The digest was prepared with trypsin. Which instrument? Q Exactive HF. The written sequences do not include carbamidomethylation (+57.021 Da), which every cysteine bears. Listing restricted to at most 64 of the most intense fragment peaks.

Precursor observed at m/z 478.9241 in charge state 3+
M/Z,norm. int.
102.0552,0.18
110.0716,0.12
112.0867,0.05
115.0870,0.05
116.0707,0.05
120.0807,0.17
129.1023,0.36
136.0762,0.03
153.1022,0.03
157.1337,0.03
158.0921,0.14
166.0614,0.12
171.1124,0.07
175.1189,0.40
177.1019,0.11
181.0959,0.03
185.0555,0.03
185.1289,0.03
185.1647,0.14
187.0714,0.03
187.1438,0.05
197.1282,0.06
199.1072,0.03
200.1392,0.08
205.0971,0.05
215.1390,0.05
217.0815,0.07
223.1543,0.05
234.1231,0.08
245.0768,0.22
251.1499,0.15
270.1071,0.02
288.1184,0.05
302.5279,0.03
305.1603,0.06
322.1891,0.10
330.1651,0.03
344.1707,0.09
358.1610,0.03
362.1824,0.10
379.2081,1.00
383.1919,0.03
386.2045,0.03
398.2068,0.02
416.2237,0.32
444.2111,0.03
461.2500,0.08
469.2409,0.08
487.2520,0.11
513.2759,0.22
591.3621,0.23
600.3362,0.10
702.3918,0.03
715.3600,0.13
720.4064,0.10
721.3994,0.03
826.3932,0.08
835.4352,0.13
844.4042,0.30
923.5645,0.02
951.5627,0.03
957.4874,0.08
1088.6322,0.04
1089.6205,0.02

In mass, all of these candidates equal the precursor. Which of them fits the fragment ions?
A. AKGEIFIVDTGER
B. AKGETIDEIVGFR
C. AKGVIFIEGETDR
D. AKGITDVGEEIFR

The answer is B.

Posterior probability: 0.95
Assigned peaks:
102.06,immonium E
112.09,immonium R-17
120.08,b3-18(2+)
158.09,y1-17
175.12,y1
177.10,internal GF-28
187.07,internal GE
187.14,internal TI-28
197.13,internal TI-18
200.14,b2
205.10,internal GF
215.14,internal TI
217.08,internal DE-28
245.08,internal DE
270.11,internal GET-18
288.12,internal GET
305.16,y2-17
322.19,y2
330.17,internal TID
358.16,internal IDE
362.18,y3-17
379.21,y3
386.20,b4
461.25,y4-17
469.24,b5-18
487.25,b5
591.36,y5
600.34,b6
702.39,y6-18
715.36,b7
720.41,y6
826.39,b8-18
835.44,y7
844.40,b8
957.49,b9